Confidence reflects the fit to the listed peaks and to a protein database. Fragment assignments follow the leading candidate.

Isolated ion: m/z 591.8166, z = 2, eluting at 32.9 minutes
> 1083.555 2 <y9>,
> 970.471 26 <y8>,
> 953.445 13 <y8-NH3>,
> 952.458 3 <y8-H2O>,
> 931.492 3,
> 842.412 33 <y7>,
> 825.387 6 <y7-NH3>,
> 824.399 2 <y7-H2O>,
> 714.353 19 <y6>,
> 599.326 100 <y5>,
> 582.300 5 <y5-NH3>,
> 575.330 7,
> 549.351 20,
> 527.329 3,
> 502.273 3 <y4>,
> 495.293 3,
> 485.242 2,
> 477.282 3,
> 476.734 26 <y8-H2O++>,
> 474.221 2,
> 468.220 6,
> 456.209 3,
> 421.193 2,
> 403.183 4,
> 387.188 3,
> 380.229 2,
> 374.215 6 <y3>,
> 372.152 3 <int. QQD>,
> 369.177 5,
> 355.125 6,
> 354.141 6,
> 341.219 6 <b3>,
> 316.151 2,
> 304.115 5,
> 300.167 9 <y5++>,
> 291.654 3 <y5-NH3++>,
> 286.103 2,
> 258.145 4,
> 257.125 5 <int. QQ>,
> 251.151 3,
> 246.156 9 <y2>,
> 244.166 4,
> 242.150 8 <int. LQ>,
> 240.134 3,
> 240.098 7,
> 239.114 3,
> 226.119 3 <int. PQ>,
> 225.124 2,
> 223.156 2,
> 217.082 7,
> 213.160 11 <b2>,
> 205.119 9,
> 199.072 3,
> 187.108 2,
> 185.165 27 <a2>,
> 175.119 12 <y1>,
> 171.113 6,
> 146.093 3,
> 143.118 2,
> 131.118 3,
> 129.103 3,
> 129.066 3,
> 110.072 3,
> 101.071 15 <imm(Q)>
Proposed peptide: VLQQDPQQAR
Posterior probability: 0.99
Modifications: none | Elemental formula: C49H83N17O17 | Bonds covered: 9 of 9 | Taxon: Homo sapiens

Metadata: Taxonomy: Homo sapiens. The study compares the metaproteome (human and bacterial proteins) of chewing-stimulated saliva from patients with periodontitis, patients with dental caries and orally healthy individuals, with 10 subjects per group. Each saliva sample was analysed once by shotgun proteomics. Recorded for this sample: material: stimulated saliva; extract: LysC and trypsin digest; method: nano-LC C18 reversed phase, Q Exactive HF, top12 DDA HCD. For these spectra the fragmentation method was HCD.